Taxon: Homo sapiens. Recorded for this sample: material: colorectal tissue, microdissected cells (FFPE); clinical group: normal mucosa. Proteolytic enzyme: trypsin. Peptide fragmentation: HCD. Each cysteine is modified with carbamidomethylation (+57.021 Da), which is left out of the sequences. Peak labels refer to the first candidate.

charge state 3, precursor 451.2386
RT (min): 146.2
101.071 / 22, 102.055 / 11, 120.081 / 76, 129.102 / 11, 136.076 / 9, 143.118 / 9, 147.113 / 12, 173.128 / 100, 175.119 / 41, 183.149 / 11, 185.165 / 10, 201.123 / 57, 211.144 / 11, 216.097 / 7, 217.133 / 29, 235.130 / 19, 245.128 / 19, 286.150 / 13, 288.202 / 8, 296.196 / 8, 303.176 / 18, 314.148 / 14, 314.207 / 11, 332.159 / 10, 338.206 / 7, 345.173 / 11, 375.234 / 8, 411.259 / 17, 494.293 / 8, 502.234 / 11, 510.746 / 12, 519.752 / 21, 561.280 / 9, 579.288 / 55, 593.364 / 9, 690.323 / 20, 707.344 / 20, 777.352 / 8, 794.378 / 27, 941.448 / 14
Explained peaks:
y1 175.119
y2 303.176
y4 579.288
y5 707.344
y6 794.378
y7 941.448
y8^2 519.752
b2 201.123
b3 314.207
b4 411.259
y2-17 286.150
y4-18 561.280
y5-17 690.323
y5-18^2 345.173
y6-17 777.352
y8-18^2 510.746
b3-18 296.196
a2 173.128
internal LP-28 183.149
internal LP 211.144
internal SQ 216.097
internal PF-28 217.133
internal PF 245.128
internal PFS-18 314.148
internal PFS 332.159
imm Q 101.071
imm E 102.055
imm F 120.081
Call: TVLPFSQEFQR
P(correct): 99%
Also possible: -
Modified residues: none
Mass error: +0.6 ppm
Bonds covered: 8 of 10
Source protein: Cytoplasmic FMR1-interacting protein 1 (CYFIP1, Q7L576)
Residues the ladder does not order: T1-V2, E8-F9